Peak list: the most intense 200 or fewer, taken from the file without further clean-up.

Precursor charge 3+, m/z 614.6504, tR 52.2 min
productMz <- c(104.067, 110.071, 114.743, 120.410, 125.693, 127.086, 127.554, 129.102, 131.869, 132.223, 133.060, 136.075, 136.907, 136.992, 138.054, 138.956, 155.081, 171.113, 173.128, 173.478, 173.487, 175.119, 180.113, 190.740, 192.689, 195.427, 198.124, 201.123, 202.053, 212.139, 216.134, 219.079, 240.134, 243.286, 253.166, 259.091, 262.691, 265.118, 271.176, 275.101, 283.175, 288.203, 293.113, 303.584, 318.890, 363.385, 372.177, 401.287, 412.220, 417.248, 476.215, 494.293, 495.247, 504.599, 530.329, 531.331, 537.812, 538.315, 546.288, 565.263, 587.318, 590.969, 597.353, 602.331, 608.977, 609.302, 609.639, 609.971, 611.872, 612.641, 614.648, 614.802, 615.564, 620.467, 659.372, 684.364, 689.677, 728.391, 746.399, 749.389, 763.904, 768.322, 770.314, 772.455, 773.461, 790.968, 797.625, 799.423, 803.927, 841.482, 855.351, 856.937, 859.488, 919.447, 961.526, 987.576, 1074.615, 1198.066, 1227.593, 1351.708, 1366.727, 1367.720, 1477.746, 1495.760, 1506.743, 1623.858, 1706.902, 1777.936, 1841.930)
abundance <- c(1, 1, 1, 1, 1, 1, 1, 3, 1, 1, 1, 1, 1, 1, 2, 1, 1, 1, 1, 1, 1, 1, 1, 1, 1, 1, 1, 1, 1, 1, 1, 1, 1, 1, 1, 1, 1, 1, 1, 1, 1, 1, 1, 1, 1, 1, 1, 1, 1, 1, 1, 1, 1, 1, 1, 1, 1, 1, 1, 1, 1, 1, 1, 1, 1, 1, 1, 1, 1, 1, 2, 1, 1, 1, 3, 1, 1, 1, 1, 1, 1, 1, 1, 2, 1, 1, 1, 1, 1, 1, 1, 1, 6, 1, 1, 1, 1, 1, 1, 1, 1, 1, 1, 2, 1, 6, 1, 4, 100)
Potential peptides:
#1 AM(ox)KEYESKSLEELRL [almost certain, 99%]
PTMs: oxidation on M2 | Elemental formula: C79H132N20O28S | Theoretical neutral mass: 1840.9241 Da | Precursor mass error: +2.9 ppm | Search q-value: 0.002 | Residues whose order the peaks leave open: R14-L15
Peak labels:
136.08 → immonium Y
155.08 → b2-64
219.08 → b2
271.18 → y2-17
283.18 → b3-64
288.20 → y2
401.29 → y3
412.22 → b4-64
476.22 → b4
494.29 → y8^2+
530.33 → y4
531.33 → y4 13C
537.81 → y9^2+
590.97 → y14^3+
602.33 → y10^2+
608.98 → parent-17^3+
614.65 → parent^3+
659.37 → y5
768.32 → b6
772.46 → y6
773.46 → y6 13C
841.48 → y7-18
855.35 → b7
859.49 → y7
919.45 → b8-64
987.58 → y8
1074.62 → y9
1366.73 → y11
1367.72 → y11 13C
1477.75 → y12-18
1495.76 → y12
1623.86 → y13
1706.90 → y14-64
1841.93 → parent

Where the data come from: Sample source (organism): Homo sapiens. Conditions of this sample: run type: fraction series; strain: SK-N-MC expressing HLA-A*02:01; material: cells; health: Ewing sarcoma; treatment: untreated; extract: HLA class I peptides (bb7.2 immunoprecipitation); fraction: 5. Keep in mind that nobody digested this sample with a protease before measuring it. Instrument for these spectra: Orbitrap Fusion.